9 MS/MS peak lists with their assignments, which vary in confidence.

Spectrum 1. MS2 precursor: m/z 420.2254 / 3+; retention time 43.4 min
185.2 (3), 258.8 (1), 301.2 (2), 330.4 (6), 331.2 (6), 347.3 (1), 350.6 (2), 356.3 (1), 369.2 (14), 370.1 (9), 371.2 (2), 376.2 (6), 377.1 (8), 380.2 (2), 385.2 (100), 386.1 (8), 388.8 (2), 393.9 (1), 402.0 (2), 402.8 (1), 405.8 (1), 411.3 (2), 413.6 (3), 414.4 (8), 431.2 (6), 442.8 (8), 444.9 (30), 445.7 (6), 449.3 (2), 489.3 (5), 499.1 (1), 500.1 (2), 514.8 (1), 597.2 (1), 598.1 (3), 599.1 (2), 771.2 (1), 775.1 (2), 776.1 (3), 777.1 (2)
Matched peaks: nothing assigned
Best hit: no confident match

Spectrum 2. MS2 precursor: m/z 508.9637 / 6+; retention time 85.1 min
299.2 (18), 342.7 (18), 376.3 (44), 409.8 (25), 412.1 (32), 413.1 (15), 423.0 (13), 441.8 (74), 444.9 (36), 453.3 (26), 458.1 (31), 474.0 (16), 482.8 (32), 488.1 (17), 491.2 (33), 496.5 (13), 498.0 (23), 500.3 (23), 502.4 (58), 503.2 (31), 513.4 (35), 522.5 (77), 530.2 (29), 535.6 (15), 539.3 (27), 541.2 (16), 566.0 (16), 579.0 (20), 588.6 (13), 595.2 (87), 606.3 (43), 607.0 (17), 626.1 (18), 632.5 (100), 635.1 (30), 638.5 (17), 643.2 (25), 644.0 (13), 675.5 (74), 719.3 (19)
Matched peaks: 376.3 y1, 513.4 y2, 458.1 b4++, 522.5 b5++, 579.0 b6++, 595.2 b11+++, 675.5 b13+++
Best hit: [TMT6plex]-K[TMT6plex]VVEELEDRPELQHVYLHK[TMT6plex]
Probability correct: 80%
Lower-ranked matches: none close

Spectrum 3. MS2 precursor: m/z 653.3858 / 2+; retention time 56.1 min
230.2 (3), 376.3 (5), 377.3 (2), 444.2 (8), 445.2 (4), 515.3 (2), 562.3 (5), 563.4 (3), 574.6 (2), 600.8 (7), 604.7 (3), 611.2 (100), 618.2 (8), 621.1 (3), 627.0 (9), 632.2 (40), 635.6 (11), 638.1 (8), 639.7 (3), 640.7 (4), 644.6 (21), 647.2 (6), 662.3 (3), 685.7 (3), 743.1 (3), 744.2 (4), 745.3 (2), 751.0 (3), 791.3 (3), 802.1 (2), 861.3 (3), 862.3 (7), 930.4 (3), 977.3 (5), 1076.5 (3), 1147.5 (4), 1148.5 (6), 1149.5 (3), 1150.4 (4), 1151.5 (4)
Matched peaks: 376.3 y1, 930.4 b8, 644.6 precursor-H2O++
Best hit: [TMT6plex]-SRSANGGAK[TMT6plex]
Probability correct: 40%
Lower-ranked matches: none close

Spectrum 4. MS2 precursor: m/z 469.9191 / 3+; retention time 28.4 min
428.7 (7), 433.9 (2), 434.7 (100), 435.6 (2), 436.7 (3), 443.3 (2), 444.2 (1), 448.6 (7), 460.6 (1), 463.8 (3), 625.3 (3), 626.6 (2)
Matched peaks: nothing assigned
Best hit: unidentified

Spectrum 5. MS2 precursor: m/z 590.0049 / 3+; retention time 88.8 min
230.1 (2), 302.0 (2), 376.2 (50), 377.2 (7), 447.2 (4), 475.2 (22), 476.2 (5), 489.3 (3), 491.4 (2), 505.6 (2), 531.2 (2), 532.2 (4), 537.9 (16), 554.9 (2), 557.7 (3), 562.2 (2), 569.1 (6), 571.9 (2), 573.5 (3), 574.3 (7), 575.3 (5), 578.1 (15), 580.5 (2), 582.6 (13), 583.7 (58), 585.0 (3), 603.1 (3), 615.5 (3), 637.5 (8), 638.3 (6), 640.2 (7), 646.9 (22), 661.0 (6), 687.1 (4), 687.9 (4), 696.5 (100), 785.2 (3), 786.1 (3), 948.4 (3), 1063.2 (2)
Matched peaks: nothing assigned
Best hit: unknown

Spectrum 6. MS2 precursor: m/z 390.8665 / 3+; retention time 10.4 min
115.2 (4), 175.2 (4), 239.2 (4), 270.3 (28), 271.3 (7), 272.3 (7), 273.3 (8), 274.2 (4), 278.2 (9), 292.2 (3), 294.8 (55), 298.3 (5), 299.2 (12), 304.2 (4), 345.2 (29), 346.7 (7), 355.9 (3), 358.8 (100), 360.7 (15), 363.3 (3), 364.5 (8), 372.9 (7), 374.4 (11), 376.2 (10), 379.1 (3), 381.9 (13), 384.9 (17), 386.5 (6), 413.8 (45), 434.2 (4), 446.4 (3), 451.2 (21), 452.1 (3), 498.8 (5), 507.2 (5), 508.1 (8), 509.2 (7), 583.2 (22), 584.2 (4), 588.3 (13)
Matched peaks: 175.2 y1, 304.2 y2, 451.2 y3, 588.3 y4, 294.8 y4++, 363.3 y5++, 413.8 y6++, 345.2 b1, 583.2 b3, 360.7 b4++, 498.8 b6++, 384.9 precursor-H2O+++, 452.1 y3 M+1, 584.2 b3 M+1
Best hit: [TMT6plex]-DTHHFER
Probability correct: 90%
Lower-ranked matches: none close
Molecular formula: C48[13C]4H76N15[15N]O15; Organism: Mus musculus

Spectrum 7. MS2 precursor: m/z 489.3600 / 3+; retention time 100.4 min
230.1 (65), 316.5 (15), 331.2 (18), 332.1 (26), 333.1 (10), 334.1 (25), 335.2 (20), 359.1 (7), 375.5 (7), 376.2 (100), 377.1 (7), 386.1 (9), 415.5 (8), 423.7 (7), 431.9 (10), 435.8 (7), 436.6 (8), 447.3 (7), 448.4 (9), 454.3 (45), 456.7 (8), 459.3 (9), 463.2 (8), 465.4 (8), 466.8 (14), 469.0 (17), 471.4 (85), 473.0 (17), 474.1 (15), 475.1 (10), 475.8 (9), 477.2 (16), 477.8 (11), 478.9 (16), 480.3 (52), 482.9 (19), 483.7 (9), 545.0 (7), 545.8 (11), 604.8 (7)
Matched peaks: nothing assigned
Best hit: no reliable match

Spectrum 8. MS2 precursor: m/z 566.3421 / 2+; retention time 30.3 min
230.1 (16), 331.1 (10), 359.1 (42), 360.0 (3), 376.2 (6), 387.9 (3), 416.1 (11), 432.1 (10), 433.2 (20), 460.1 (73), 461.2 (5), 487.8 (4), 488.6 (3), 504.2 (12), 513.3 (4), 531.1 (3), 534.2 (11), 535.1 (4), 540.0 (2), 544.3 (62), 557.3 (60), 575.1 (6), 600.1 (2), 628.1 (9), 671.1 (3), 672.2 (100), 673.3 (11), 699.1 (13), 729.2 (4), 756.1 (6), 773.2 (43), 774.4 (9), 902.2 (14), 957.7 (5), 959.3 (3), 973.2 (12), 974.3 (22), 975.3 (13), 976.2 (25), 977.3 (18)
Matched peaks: 376.2 y1, 433.2 y2, 504.2 y3, 575.1 y4, 672.2 y5, 773.2 y6, 359.1 b1, 460.1 b2, 628.1 b4, 699.1 b5, 416.1 y2-NH3, 331.1 a1, 432.1 a2, 600.1 a4, 671.1 a5, 557.3 precursor-H2O++, 360.0 b1 M+1, 461.2 b2 M+1, 673.3 y5 M+1, 774.4 y6 M+1
Best hit: [TMT6plex]-ETPAAGK[TMT6plex]
Probability correct: 80%
Lower-ranked matches: [TMT6plex]-TEPAAGK[TMT6plex] 5%
Another sequence also explains some of the peaks.

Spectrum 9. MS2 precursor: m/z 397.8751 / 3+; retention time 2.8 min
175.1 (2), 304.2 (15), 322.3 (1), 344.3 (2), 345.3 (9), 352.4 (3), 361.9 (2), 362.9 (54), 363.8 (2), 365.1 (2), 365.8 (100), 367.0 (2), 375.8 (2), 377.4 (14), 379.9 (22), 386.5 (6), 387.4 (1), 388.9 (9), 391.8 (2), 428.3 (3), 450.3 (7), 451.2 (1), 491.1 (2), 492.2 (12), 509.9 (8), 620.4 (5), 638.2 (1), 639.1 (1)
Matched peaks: nothing assigned
Best hit: none found

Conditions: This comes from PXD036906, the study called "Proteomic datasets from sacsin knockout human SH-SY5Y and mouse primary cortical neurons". The biological material was derived from Mus musculus. Digestion: trypsin. Fragmentation type: CID. Fragments were measured at unit resolution, so match them within 0.5 m/z.